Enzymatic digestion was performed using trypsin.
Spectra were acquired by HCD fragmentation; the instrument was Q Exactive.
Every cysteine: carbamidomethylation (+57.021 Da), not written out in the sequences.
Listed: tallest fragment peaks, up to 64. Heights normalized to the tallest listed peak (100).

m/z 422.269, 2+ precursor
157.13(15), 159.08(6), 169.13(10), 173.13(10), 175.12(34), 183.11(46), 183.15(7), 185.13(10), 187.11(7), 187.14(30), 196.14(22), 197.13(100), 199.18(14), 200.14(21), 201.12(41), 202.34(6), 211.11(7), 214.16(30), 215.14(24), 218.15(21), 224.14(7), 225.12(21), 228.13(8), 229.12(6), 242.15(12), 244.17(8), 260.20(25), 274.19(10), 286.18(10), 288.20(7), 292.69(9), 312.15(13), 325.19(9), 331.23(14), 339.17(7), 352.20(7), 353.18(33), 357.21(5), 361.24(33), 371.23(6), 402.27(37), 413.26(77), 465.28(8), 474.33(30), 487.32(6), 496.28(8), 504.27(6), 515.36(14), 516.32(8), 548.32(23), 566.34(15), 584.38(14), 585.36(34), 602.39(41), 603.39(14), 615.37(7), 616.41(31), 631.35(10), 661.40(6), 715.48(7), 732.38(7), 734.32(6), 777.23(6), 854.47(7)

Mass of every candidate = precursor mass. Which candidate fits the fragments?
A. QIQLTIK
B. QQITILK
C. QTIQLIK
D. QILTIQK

Answer: A

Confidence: very high, 98%
Marked peaks: 214.16 -> a2; 224.14 -> b2-18; 225.12 -> b2-17; 242.15 -> b2; 260.20 -> y2; 292.69 -> y5-18^2; 352.20 -> b3-18; 353.18 -> b3-17; 361.24 -> y3; 413.26 -> precursor-18^2; 465.28 -> b4-18; 474.33 -> y4; 566.34 -> b5-18; 584.38 -> y5-18; 585.36 -> y5-17; 602.39 -> y5; 715.48 -> y6